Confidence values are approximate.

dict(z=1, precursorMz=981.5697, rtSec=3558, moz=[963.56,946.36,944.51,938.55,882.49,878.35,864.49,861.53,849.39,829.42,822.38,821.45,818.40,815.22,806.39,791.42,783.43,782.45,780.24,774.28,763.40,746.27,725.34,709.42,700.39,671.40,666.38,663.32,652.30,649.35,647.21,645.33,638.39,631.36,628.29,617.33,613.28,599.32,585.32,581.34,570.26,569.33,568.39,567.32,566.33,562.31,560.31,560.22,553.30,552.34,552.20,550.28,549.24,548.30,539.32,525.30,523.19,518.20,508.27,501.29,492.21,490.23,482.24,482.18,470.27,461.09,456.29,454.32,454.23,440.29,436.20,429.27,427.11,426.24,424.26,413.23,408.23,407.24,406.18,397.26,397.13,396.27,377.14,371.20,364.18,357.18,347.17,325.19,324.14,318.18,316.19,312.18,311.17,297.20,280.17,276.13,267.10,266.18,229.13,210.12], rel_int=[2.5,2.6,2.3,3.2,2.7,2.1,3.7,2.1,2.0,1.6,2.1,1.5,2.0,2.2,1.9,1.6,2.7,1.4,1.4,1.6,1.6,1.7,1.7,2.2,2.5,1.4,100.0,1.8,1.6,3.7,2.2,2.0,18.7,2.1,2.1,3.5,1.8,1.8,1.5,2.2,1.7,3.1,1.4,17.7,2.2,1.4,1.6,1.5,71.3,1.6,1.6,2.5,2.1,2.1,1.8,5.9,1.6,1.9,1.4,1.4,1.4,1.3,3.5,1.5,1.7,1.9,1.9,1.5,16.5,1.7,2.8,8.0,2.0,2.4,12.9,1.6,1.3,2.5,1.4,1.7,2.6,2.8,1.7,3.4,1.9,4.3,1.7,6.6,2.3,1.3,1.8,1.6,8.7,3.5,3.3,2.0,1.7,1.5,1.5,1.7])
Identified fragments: 316.19 y3 +PTV, 429.27 y4 +I, 671.40 y6 +LE, 882.49 y8 +PN, 311.17 b3 +VPN, 424.26 b4 +L, 553.30 b5 +E, 666.38 b6 +I, 864.49 b8 +PT, 649.35 b6-NH3, 396.27 a4, 525.30 a5, 638.39 a6, 963.56 p-H2O, 325.19 int(PNL), 357.18 int(NLE), 454.23 int(PNLE), 470.27 int(NLEI), 567.32 int(PNLEI), 312.18 b3 iso1
Candidates, best first:
- VPNLEIPTV (confidence 99%)
Mods: none | Formula: C45H76N10O14 | Theoretical neutral mass: 980.5542 Da | Explained intensity: 65% | Cleavages seen: 6 of 8 | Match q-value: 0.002 | Source protein: RNA-binding protein 47 (RBM47, A0AV96) | Residues: 426-434 | Species: Homo sapiens | Neutral mass: 980.562 Da | Stretches of unproven order: P2-N3, P7-T8

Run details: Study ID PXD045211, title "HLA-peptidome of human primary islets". The specimen is from Homo sapiens. Islets lysed by bead beating in IGEPAL buffer; HLA-I complexes immunoprecipitated with W6/32 beads, peptides acid-eluted, 5 kDa filtered, C18 cleaned; nanoElute Aurora C18 60 min gradient on timsTOF SCP, DDA-PASEF. Experimental condition: material: pancreatic islets; clinical group: non-diabetic donor; treatment: none (untreated); extract: HLA class I-bound peptides (W6/32 immunoprecipitation). No enzymatic digestion preceded the measurement of these peptides. Measurements were performed with timsTOF SCP as the instrument.